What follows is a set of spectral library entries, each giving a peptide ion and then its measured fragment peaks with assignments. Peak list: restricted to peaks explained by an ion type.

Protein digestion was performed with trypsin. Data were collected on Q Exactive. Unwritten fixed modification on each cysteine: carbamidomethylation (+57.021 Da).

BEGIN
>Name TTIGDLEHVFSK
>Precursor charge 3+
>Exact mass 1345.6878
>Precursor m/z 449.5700
Peak m/z,Abundance,annotation
101.1077,12,imm. K
102.0554,51,imm. E
110.0717,217,imm. H
120.0811,184,imm. F
129.1024,263,y1-H2O
130.0865,999,y1-NH3
143.1179,60,int(IG-CO)
147.1129,172,y1
171.1129,94,int(IG)
173.0557,21,int(GD)
175.1079,568,a2
185.0923,123,b2-H2O
187.1443,406,int(TI-CO)
197.1287,31,int(TI-H2O)
201.1232,63,int(DL-CO)
203.1027,289,b2
209.1400,32,int(HV-CO)
215.1390,61,int(TI)
216.1343,54,y2-H2O
225.1229,14,int(LE-H2O)
229.1182,15,int(DL)
234.1449,191,y2
237.1348,82,int(HV)
243.1336,54,int(LE)
249.0981,22,int(EH-H2O)
267.1086,21,int(EH)
286.1398,144,int(IGD)
298.1759,20,b3-H2O
348.1663,18,int(EHV-H2O)
366.1774,50,int(EHV)
380.1923,18,int(LEH)
381.2135,174,y3
384.2030,20,int(HVF)
479.2644,14,int(LEHV)
480.2826,122,y4
487.7493,19,y8²⁺
516.2615,16,y9²⁺
617.3415,150,y5
746.3825,108,y6
859.4641,61,y7
974.4896,46,y8
1031.5161,196,y9
END
ID confidence: very high